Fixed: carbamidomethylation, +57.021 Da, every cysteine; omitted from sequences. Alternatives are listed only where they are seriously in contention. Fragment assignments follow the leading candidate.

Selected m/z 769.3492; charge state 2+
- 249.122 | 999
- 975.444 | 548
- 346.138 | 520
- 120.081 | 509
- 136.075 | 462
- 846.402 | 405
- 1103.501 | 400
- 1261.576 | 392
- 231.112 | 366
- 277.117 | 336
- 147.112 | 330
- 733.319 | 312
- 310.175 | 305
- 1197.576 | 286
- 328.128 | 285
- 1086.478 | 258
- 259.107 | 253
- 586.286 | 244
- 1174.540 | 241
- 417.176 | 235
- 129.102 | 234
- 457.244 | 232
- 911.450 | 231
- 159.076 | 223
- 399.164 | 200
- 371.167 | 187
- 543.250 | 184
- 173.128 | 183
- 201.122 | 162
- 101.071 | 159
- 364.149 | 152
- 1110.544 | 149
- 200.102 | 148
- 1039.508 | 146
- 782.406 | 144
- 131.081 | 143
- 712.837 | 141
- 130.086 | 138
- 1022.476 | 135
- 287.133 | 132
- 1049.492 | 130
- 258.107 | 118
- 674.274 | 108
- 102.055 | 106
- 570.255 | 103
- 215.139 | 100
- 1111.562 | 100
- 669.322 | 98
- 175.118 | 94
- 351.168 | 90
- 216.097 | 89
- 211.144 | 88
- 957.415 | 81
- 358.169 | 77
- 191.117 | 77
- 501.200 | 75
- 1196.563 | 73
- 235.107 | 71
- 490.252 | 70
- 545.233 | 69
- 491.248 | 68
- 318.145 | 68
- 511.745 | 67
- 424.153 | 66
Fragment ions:
- 147.112: y1 +K
- 310.175: y2 +Y
- 457.244: y3 +F
- 586.286: y4 +E
- 733.319: y5 +M(ox)
- 846.402: y6 +L
- 975.444: y7 +E
- 1103.501: y8 +Q
- 1174.540: y9 +A
- 1261.576: y10 +S
- 277.117: b2 +EF
- 364.149: b3 +S
- 129.102: y1-H2O
- 130.086: y1-NH3
- 669.322: y5-CH4SO
- 782.406: y6-CH4SO
- 911.450: y7-CH4SO
- 1039.508: y8-CH4SO
- 1086.478: y8-NH3
- 543.250: y8-H2O++
- 1110.544: y9-CH4SO
- 1197.576: y10-CH4SO
- 259.107: b2-H2O
- 346.138: b3-H2O
- 417.176: b4-H2O
- 545.233: b5-H2O
- 674.274: b6-H2O
- 102.055: a1
- 249.122: a2
- 131.081: internal-SA-CO
- 159.076: internal-SA
- 200.102: internal-AQ
- 235.107: internal-FS
- 258.107: internal-QE
- 287.133: internal-SAQ
- 424.153: internal-M(ox)EF
- 101.071: Q immonium
- 120.081: F immonium
- 136.075: Y immonium
Peptide matches:
1) EFSAQELM(ox)EFYK: confident
Mods: oxidation on M8 | Precursor error: +2.1 ppm | Explained intensity: 76% | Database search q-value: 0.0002 | Source protein: phenylalanine--tRNA ligase (AXG93_3340s1210, A0A176VSH9) | Location: 241-252 | Taxon: Marchantia polymorpha | Precursor neutral mass: 1536.684 Da | Residues whose order the peaks leave open: E1-F2

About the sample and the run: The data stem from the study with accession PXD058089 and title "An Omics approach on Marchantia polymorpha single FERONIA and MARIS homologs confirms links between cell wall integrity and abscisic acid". Source species: Marchantia polymorpha. The sample: run type: fraction series; material: thallus with rhizoids; pooled conditions: Tak-1, Tak-2, Mpfer-1, Mpmri-1; extract: strong cation exchange fractionation; fraction: SCX fraction 6. Digestion: trypsin. The spectra come from Q Exactive Plus, and fragmentation was by HCD.